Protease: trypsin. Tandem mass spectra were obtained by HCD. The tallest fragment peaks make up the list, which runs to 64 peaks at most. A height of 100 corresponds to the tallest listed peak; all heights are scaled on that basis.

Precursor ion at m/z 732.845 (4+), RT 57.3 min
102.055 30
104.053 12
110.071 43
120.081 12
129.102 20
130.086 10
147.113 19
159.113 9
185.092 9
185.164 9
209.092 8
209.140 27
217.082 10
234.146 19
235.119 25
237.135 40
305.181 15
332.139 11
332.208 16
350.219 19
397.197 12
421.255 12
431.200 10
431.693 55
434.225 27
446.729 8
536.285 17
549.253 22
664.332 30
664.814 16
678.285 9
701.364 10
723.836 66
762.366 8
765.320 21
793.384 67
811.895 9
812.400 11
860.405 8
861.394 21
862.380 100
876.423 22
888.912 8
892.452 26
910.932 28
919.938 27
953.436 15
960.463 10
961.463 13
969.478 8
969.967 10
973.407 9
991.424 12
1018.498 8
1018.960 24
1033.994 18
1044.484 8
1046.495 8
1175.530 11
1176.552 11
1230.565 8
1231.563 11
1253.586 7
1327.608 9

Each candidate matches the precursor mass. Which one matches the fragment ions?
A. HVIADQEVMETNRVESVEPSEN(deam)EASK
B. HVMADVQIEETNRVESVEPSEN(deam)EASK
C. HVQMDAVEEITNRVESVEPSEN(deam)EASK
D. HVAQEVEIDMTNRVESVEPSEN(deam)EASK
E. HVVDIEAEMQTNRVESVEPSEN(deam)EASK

Result: A, HVIADQEVMETNRVESVEPSEN(deam)EASK. In terms of matched b and y ions, the counts are 29 for A, 20 for B, 19 for C, 22 for D and 19 for E.

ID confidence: confident
Identified fragments: 102.055 imm. E; 104.053 imm. M; 110.071 imm. H; 129.102 y(1)-H2O; 130.086 y(1)-NH3; 147.113 y(1); 185.092 PS internal; 209.140 a(2); 217.082 ES internal; 234.146 y(2); 237.135 b(2); 305.181 y(3); 332.208 b(3)-H2O; 350.219 b(3); 397.197 b(7)^2; 421.255 b(4); 431.693 y(8)^2; 434.225 y(4); 446.729 b(8)^2; 536.285 b(5); 549.253 y(5); 664.332 b(6); 678.285 y(6); 762.366 b(13)^2; 765.320 y(7); 793.384 b(7); 811.895 b(14)^2; 812.400 b(14)^2+i; 862.380 y(8); 876.423 b(15)^2; 888.912 y(16)^2; 892.452 b(8); 910.932 b(16)-H2O^2; 919.938 b(16)^2; 953.436 y(17)^2; 960.463 b(17)-H2O^2; 969.478 b(17)^2; 973.407 y(9)-H2O; 991.424 y(9); 1018.960 y(18)^2; 1033.994 b(18)^2; 1253.586 b(11)